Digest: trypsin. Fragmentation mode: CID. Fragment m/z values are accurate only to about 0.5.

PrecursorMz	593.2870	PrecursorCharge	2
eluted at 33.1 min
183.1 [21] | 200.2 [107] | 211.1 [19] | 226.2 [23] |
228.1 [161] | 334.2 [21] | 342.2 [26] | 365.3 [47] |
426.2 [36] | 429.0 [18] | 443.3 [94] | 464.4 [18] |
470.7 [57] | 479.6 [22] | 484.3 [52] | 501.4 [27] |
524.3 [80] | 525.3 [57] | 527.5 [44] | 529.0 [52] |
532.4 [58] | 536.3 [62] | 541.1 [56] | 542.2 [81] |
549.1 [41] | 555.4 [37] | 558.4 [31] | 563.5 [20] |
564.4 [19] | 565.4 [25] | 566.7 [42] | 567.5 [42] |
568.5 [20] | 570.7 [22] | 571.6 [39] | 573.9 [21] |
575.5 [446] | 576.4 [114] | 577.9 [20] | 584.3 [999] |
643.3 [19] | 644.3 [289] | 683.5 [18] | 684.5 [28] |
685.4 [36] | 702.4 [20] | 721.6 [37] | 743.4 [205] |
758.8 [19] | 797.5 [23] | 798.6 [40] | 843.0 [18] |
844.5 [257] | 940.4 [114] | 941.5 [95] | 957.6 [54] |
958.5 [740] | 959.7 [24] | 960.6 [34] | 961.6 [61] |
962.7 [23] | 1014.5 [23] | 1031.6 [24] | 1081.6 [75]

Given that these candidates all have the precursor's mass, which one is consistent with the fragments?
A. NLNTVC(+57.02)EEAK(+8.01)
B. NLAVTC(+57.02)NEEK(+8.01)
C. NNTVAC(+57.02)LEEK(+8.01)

Answer: A (NLNTVC(+57.02)EEAK(+8.01)). Matched ions (b and y): 15 for A, 6 for B and 5 for C.

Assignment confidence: 0.99
Explained peaks: 200.2 a2; 211.1 b2-NH3; 226.2 y2; 228.1 b2; 342.2 b3; 426.2 b4-NH3; 443.3 b4; 484.3 y4; 524.3 b5-H2O; 536.3 y9 2+; 542.2 b5; 584.3 precursor-H2O 2+; 644.3 y5; 685.4 b6-NH3; 702.4 b6; 743.4 y6; 844.5 y7; 940.4 y8-H2O; 958.5 y8; 959.7 y8 isotope; 960.6 b8; 1014.5 b9-NH3; 1031.6 b9